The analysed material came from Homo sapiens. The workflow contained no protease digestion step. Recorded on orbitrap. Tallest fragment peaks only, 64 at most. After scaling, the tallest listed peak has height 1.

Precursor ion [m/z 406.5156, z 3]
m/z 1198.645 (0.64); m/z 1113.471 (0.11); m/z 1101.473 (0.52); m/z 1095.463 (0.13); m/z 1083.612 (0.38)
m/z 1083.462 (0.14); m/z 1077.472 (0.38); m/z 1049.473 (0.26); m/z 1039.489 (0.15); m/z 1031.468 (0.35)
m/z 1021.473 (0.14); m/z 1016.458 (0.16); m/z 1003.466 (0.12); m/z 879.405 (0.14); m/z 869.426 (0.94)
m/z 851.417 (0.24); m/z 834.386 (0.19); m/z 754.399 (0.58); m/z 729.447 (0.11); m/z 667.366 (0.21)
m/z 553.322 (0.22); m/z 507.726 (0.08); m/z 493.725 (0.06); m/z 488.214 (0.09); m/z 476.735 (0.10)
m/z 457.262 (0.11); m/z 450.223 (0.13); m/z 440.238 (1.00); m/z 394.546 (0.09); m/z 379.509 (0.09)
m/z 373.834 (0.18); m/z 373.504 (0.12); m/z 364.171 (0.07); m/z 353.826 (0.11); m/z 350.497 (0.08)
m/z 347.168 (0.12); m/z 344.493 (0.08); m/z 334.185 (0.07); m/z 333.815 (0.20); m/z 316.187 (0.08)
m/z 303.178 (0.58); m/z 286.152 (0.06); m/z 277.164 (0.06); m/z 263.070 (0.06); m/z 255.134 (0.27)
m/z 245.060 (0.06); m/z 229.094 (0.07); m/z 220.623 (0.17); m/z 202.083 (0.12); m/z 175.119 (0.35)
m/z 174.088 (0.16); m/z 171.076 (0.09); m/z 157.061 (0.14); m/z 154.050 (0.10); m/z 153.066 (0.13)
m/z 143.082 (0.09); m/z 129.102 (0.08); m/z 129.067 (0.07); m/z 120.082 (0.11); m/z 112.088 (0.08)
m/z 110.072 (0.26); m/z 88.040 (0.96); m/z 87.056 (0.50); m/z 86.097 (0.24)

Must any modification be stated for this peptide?
Yes - oxidation on M3.

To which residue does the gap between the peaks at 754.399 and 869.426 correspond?
The observed gap, 115.027, agrees with the residue mass of aspartate (D), 115.027.

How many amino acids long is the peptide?
Peptide length = 10 residues.

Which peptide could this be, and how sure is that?
1) NSM(ox)DSNIHQR (99%)

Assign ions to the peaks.
175.119 is y1; 303.178 is y2; 440.238 is y3; 220.623 is y3 2+; 553.322 is y4; 277.164 is y4 2+; 667.366 is y5; 334.185 is y5 2+; 754.399 is y6; 869.426 is y7; 1016.458 is y8; 202.083 is b2; 286.152 is y2-NH3; 851.417 is y7-H2O; 1039.489 is y9-CH4SO; 87.056 is a1; 174.088 is a2; 263.070 is int(M(ox)D); 86.097 is L/I immonium; 88.040 is D immonium; 110.072 is H immonium; 112.088 is R-NH3 immonium